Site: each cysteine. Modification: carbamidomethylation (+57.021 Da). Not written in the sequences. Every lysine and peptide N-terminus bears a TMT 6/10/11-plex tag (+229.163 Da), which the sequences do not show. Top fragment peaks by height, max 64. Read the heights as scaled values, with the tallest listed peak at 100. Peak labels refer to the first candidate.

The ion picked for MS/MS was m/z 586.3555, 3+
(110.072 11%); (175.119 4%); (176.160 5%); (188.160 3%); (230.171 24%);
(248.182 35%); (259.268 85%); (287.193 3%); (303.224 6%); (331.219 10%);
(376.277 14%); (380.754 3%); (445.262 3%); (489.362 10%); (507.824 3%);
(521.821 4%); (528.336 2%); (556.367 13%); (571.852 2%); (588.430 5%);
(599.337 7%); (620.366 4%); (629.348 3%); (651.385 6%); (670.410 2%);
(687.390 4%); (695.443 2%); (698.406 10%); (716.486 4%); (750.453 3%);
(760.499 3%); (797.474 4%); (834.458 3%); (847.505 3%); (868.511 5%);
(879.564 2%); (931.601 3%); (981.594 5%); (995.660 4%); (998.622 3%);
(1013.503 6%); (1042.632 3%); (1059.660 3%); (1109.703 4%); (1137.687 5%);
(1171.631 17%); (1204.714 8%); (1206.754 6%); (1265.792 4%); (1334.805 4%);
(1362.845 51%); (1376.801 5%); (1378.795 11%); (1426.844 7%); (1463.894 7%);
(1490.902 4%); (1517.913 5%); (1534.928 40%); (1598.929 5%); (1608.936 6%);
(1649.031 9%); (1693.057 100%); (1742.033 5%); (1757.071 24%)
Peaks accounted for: 1362.845 (y11-CH4SO), 230.171 (intact tag), 376.277 (y1), 556.367 (y3-CH4SO), 331.219 (b1), 698.406 (b5), 1426.844 (y11), 599.337 (b4), 303.224 (a1), 1137.687 (b9), 868.511 (b7), 981.594 (b8), 1109.703 (a9), 521.821 (y7-NH3 2+), 620.366 (y3), 1265.792 (y10-CH4SO), 995.660 (y7-CH4SO), 797.474 (b6), 1042.632 (y7-NH3), 1059.660 (y7), 670.410 (a5)
Match: TPGNVVALRPM[+15.9949]K
Confidence: fairly high, 90%
Chemical formula: C72[13C]8H139N19[15N]2O20S; Monoisotopic mass: 1756.0435 Da; Precursor error: +0.7 ppm; Share of listed intensity explained: 28%; Cleavages seen: 8 of 11; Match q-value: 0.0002; From protein: Cell shape-determining protein MreB (mreB, Q01465); Residues: 58-69

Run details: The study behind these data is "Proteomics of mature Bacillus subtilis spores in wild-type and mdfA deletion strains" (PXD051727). organism=Bacillus subtilis PY79. Recorded for this sample: strain: PY79; material: mature spores; extract: high pH reversed-phase peptide fraction; fraction: 8. The peptides result from digestion with trypsin. Instrument of acquisition: Orbitrap Fusion.